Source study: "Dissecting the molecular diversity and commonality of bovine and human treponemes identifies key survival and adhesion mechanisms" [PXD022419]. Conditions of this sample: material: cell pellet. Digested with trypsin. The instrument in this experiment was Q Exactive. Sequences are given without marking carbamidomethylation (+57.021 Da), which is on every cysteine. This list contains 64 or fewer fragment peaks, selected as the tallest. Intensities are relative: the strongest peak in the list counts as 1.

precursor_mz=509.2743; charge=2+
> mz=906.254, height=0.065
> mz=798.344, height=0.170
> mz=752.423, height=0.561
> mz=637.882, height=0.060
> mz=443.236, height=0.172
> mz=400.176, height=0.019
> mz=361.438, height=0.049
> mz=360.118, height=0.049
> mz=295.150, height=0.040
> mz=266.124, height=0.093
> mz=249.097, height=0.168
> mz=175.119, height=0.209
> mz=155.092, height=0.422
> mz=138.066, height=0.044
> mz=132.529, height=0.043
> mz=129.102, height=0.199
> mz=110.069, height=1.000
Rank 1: HQPVMLHR (confidence 90%)
Modifications: none; Elemental formula: C44H72N16O10S; Precursor mass error: +0.2 ppm; Cleavages seen: 2 of 7; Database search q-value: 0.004; Protein match: Threonine--tRNA ligase (thrS, A0AA87NLQ4); Location: 451-458; Observed mass: 1016.534 Da; Order not fixed by the main ion series: H1-Q2, P3-H7
Annotated peaks:
> mz=906.254, height=0.065, assignment=unassigned
> mz=798.344, height=0.170, assignment=unassigned
> mz=752.423, height=0.561, assignment=y6
> mz=637.882, height=0.060, assignment=unassigned
> mz=443.236, height=0.172, assignment=unassigned
> mz=400.176, height=0.019, assignment=unassigned
> mz=361.438, height=0.049, assignment=unassigned
> mz=360.118, height=0.049, assignment=unassigned
> mz=295.150, height=0.040, assignment=y2-NH3
> mz=266.124, height=0.093, assignment=b2
> mz=249.097, height=0.168, assignment=b2-NH3
> mz=175.119, height=0.209, assignment=y1
> mz=155.092, height=0.422, assignment=unassigned
> mz=138.066, height=0.044, assignment=unassigned
> mz=132.529, height=0.043, assignment=unassigned
> mz=129.102, height=0.199, assignment=unassigned
> mz=110.069, height=1.000, assignment=immonium H